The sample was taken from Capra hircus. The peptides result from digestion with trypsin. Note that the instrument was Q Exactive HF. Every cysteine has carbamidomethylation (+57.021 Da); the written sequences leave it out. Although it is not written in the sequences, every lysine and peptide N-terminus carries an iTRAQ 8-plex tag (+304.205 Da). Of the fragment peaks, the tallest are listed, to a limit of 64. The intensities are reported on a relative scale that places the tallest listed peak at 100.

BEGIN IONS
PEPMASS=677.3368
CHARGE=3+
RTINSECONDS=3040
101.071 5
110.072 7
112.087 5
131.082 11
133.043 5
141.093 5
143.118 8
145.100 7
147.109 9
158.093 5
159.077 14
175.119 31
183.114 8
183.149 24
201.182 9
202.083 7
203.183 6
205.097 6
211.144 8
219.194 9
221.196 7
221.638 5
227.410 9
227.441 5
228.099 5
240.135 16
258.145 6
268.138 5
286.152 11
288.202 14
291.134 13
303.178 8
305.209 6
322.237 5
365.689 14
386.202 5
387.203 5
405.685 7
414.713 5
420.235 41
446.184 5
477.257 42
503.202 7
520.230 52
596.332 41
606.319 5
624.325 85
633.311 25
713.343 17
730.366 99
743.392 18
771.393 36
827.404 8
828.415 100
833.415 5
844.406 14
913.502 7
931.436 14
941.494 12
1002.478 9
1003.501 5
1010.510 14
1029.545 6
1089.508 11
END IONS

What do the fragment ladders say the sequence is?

The precursor appears at m/z 677.3368 with charge 3+; its neutral mass is 2028.989 Da.

y series | from C-terminus | start H2O + H+ (19.018):
y1 175.119: +156.101 = R
y2 303.178: +128.059 = Q
y4 520.230: +217.052 = a gap that may be C(+57.02) + G (this step gives no order)
y5 633.311: +113.081 = L/I
y6 730.366: +97.055 = P
y7 844.406: +114.040 = N
y8 931.436: +87.030 = S
y9 1002.478: +71.042 = A
y10 1089.508: +87.030 = S
Intact peptide (MH+) less the final y ion: 940.49 = a stretch that the mass alone does not identify

b ladder, read from the N-terminal end, beginning with a proton (1.007):
b1 420.235: +419.228 = D with the terminal +304.21
b2 477.257: +57.022 = G
b3 624.325: +147.068 = F
b4 771.393: +147.068 = F
b5 828.415: +57.022 = G
b6 941.494: +113.079 = L/I

These steps get as far as DGFFGLSASNPL{217.052}QR, leaving the gaps open. Leu and Ile weigh the same, so both are written L.

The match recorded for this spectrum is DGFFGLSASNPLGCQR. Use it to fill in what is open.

The gap of 217.052 is GC(cam), calculated 217.052.
Calculated mass 2028.999 Da; observed 2028.989 Da.

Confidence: 99%
Peak identities: 101.071 = imm Q | 112.087 = imm R-NH3 | 131.082 = int. SA-CO | 133.043 = imm C(cam) | 158.093 = y1-NH3 | 159.077 = int. SA | 175.119 = y1 | 183.149 = int. PL-CO | 202.083 = int. SN | 205.097 = int. GF | 211.144 = int. PL | 240.135 = int. GLS-H2O | 258.145 = int. GLS | 286.152 = y2-NH3 | 303.178 = y2 | 305.209 = cleaved tag | 365.689 = y6^2 | 420.235 = b1 | 446.184 = y3-NH3 | 477.257 = b2 | 503.202 = y4-NH3 | 520.230 = y4 | 596.332 = a3 | 606.319 = b3-H2O | 624.325 = b3 | 633.311 = y5 | 713.343 = y6-NH3 | 730.366 = y6 | 771.393 = b4 | 828.415 = b5 | 844.406 = y7 | 913.502 = a6 | 931.436 = y8 | 941.494 = b6 | 1002.478 = y9 | 1010.510 = b7-H2O | 1089.508 = y10